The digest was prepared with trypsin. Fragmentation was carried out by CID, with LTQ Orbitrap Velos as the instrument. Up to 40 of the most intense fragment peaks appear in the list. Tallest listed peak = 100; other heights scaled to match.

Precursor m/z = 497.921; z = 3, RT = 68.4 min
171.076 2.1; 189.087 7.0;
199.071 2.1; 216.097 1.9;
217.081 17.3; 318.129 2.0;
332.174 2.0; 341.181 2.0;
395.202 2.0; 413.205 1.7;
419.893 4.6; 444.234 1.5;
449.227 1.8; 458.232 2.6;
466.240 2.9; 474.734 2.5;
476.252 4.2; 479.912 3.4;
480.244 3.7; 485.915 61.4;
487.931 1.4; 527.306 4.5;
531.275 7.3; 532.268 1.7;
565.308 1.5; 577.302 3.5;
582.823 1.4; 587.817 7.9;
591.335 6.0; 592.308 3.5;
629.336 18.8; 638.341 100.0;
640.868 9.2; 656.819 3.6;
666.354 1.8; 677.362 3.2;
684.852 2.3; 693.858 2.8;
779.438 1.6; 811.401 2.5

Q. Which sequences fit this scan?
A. {"SETLLHSFTPMTK": "99%"}

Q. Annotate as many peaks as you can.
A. y11^2 (638.341) | y11-H2O^2 (629.336) | b2 (217.081) | y10^2 (587.817) | y9^2 (531.275) | a2 (189.087) | y4 (476.252) | y5 (577.302) | y12-H2O^2 (693.858) | b8^2 (458.232) | y7 (811.401) | y8^2 (474.734) | b2-H2O (199.071) | b6-H2O^2 (332.174) | b3 (318.129) | b6^2 (341.181) | b8-H2O^2 (449.227) | b4-H2O (413.205)